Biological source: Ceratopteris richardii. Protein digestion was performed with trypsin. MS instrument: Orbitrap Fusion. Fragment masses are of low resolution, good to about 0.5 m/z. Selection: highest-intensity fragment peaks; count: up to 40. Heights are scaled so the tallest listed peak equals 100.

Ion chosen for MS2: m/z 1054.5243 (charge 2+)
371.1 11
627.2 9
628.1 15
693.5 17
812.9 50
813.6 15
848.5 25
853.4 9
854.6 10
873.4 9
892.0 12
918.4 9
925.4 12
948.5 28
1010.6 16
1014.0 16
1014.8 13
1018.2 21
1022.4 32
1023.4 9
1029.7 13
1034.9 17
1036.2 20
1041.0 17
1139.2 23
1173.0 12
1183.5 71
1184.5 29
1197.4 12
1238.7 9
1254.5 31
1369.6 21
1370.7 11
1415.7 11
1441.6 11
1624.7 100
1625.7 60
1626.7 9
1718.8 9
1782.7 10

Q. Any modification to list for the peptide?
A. Yes, it is modified: oxidation on M12 and oxidation on M15.

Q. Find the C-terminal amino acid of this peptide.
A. Lysine, written K.

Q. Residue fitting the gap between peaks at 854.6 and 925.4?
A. The step is 70.8; alanine (A) has residue mass 71.0 and matches it.

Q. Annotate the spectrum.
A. y10+ at 1183.5 | y11+ +A at 1254.5 | y11++ at 628.1 | y12+ +D at 1369.6 | y15+ +PSA at 1624.7 | y15++ at 812.9 | y16++ +A at 848.5 | y17+ +S at 1782.7 | y17++ at 892.0 | y18++ +I at 948.5 | b9+ at 854.6 | b10+ +A at 925.4 | b11+ +P at 1022.4 | b14+ +M[Oxidation]FV at 1415.7 | b17+ +M[Oxidation]GV at 1718.8 | b11+ 13C at 1023.4 | y10+ 13C at 1184.5 | y12+ 13C at 1370.7 | y15+ 13C at 1625.7

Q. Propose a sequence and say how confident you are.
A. VIISAPSADAPM[Oxidation]FVM[Oxidation]GVNEK
Confidence: very high
Next best: n/a

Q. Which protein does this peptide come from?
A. Glyceraldehyde-3-phosphate dehydrogenase (KP509_08G060200, A0A8T2U630), residues 211 to 230.